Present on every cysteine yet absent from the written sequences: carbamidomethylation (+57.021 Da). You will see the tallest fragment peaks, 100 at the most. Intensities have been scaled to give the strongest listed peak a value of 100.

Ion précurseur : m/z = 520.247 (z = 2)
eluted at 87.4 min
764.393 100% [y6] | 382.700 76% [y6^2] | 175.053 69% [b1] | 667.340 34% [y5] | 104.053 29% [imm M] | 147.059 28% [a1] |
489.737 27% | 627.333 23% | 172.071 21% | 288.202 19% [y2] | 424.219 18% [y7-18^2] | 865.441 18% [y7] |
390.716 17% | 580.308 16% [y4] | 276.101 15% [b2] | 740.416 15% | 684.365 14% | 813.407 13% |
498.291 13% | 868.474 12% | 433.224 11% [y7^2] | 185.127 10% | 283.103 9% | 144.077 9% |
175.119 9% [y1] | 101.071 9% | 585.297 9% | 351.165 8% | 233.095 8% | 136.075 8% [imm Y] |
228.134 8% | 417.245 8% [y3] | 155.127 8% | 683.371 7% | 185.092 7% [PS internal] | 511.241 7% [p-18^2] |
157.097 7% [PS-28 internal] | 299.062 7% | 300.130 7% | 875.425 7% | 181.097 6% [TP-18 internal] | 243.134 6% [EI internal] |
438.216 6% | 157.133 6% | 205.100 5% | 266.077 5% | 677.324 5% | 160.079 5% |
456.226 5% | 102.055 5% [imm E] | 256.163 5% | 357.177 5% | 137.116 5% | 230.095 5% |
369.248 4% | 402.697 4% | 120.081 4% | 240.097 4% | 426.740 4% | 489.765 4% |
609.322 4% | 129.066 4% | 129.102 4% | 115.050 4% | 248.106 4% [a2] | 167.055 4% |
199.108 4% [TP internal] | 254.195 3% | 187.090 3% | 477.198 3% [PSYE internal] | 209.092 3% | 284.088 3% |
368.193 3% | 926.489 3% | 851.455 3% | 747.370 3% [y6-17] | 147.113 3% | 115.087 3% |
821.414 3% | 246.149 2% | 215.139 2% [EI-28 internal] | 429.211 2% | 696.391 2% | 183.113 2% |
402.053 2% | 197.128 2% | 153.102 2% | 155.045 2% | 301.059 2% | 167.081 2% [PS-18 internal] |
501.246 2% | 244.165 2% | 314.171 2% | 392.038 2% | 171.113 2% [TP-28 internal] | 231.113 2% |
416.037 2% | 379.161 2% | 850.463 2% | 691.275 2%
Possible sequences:
1. (carb)-MTPSYEIR | 99%
Modified residues: carbamylation on the N-terminus | Share of listed intensity explained: 55% | Backbone bonds with an ion: 7 of 7 | Residues whose order the peaks leave open: none

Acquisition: The sample was prepared from Homo sapiens. The study asks how loss of mitochondrial DNA affects the whole cell by comparing rho0 cells with their parental osteosarcoma line 143B.TK-. Proteome, phosphoproteome and ubiquitinome were quantified by SILAC with label-swap replicates, so each run holds a mix of both cell lines. Targeted metabolomics by MRM was done alongside. Experimental condition: material: cells; strain: 143B.TK- and its rho0 derivative (mixed); method: SILAC labelling, Q Exactive; silac mix: rho0 cells versus parental 143B.TK- cells. For digestion, trypsin was used. Fragmentation type: HCD.